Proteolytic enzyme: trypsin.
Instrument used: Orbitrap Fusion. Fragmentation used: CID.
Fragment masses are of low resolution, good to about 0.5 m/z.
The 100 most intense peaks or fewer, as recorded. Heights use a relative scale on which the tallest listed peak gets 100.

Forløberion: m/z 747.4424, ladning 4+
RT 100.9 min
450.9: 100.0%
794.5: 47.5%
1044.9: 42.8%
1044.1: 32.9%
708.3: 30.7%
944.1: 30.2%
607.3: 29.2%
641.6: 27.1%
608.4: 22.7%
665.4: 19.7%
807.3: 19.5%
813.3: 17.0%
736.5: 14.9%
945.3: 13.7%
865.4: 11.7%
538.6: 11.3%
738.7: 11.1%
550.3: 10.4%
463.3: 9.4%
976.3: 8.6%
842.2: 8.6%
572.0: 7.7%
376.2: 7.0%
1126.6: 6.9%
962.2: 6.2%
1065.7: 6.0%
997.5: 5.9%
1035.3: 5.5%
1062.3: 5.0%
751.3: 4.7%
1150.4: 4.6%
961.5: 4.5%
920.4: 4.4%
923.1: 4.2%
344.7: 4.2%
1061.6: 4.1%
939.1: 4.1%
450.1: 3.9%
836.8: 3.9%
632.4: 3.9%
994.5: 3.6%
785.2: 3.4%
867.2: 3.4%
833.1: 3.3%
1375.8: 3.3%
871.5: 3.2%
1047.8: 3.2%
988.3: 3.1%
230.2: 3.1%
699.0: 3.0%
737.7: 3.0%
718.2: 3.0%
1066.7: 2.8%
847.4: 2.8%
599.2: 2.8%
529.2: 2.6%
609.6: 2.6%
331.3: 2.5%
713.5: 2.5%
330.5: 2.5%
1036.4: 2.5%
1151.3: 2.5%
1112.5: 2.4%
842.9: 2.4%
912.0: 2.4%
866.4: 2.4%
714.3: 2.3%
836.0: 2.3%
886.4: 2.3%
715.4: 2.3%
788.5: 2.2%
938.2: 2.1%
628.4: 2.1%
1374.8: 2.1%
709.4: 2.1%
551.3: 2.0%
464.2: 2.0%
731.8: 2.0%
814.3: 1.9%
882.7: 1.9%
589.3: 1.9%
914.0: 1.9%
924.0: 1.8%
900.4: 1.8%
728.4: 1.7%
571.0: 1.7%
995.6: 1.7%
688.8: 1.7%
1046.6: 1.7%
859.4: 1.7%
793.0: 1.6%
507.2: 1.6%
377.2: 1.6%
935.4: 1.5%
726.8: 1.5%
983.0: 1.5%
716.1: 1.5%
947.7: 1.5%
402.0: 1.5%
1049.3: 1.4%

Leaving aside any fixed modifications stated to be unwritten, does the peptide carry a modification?
Yes, this peptide has a TMT 6/10/11-plex tag on the N-terminus, a TMT 6/10/11-plex tag on K2, a TMT 6/10/11-plex tag on K8 and a TMT 6/10/11-plex tag on K19.

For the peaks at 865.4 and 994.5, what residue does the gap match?
The observed gap, 129.1, agrees with the residue mass of glutamate (E), 129.0.

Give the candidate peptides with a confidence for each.
(tmt)-TK(tmt)PDIELK(tmt)PLVAEEEGSSK(tmt), probability 0.99

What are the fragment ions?
450.9 [b4^2], 794.5 [b15^3], 1044.1 [y15^2], 708.3 [b13^3], 607.3 [y4], 641.6 [b11^3], 665.4 [b12^3], 807.3 [b8^2 or b16-18^3], 813.3 [b16^3], 736.5 [y5], 865.4 [y6], 550.3 [y3], 463.3 [y2], 976.3 [y7-18], 842.2 [b17^3], 376.2 [y1], 923.1 [y13^2], 344.7 [b2^2], 1061.6 [b13^2], 994.5 [y7], 737.7 [y5 M+1], 847.4 [y6-18], 331.3 [b1], 912.0 [b10^2], 1374.8 [y11], 551.3 [y3 M+1], 464.2 [y2 M+1], 377.2 [y1 M+1]

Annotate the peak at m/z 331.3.
The peak at m/z 331.3 comes from b1, that is, the first residue (T), charge 1+.